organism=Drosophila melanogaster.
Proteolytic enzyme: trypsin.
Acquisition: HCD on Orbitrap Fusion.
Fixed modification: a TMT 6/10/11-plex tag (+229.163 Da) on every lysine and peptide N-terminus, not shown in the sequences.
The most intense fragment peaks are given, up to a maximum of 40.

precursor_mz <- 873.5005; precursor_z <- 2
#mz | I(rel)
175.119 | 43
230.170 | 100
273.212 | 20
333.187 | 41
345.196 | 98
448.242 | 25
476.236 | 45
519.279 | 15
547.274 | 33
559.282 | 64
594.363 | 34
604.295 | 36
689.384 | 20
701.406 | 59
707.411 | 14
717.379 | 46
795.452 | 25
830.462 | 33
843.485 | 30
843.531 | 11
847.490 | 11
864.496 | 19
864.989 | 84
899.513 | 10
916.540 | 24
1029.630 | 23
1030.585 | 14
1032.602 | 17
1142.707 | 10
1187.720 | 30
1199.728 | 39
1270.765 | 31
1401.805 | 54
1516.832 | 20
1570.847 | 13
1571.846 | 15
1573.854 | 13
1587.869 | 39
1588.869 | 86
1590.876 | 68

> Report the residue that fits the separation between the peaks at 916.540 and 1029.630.
The residue mass of leucine or isoleucine (L/I) is 113.084, which matches the gap of 113.090.

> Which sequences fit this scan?
1. DMAGLLKPESAR: 0.99

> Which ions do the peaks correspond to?
175.119: y1; 333.187: y3; 559.282: y5; 916.540: y6; 1029.630: y7; 1142.707: y8; 1199.728: y9; 1270.765: y10; 1401.805: y11; 701.406: y11^2; 345.196: b1; 476.236: b2; 547.274: b3; 604.295: b4; 717.379: b5; 830.462: b6; 1187.720: b7; 594.363: b7^2; 707.411: b9^2; 899.513: y6-NH3; 448.242: a2; 519.279: a3; 689.384: a5; 864.496: parent-H2O^2; 864.989: parent-NH3^2; 230.170: whole tag

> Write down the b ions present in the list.
b1, b2, b3, b4, b5, b6, b7 and b9.

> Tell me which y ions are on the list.
y1, y3, y5, y6, y7, y8, y9, y10 and y11.

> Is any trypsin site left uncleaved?
No missed cleavages.